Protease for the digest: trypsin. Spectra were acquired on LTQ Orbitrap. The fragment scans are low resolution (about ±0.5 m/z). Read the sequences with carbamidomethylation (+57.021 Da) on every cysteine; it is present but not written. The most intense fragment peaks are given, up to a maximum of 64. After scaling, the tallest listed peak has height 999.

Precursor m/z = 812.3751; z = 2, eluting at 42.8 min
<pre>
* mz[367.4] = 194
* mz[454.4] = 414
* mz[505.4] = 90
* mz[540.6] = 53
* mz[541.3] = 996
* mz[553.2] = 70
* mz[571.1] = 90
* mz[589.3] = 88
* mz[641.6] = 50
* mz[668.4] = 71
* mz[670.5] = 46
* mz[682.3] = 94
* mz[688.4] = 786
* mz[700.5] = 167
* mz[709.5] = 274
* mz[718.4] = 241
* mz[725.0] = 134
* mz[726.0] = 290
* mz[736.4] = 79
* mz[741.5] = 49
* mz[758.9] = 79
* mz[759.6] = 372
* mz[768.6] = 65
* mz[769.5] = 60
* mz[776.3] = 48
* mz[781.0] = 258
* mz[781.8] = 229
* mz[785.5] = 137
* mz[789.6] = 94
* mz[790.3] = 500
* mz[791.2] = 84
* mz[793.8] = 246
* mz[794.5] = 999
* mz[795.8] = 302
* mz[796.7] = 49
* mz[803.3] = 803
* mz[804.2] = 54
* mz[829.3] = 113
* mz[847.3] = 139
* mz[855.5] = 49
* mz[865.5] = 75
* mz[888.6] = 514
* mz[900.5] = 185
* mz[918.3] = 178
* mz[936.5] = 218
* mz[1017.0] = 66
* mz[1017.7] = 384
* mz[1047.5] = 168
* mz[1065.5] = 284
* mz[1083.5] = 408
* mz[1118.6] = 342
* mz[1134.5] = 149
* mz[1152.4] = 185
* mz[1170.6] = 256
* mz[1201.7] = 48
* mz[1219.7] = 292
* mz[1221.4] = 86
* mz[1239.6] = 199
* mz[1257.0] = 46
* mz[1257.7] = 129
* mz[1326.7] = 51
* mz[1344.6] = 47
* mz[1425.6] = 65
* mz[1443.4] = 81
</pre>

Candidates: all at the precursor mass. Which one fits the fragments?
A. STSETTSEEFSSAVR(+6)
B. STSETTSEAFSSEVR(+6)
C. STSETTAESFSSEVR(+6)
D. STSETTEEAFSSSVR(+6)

D; STSETTEEAFSSSVR(+6). Matched b and y ions per candidate: 7 for A, 7 for B, 7 for C and 19 for D.

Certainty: 99%
Peak annotations:
367.4 y3
454.4 y4
541.3 y5
688.4 y6
759.6 y7
888.6 y8
1017.7 y9
1118.6 y10
1219.7 y11
736.4 b7
865.5 b8
936.5 b9
1083.5 b10
1170.6 b11
1257.7 b12
1344.6 b13
670.5 y6-H2O
741.5 y7-H2O
1201.7 y11-H2O
709.5 y13-H2O 2+
589.3 b6-H2O
847.3 b8-H2O
1065.5 b10-H2O
1152.4 b11-H2O
1239.6 b12-H2O
1326.7 b13-H2O
1425.6 b14-H2O
718.4 b7-H2O or y13 2+
803.3 precursor-H2O 2+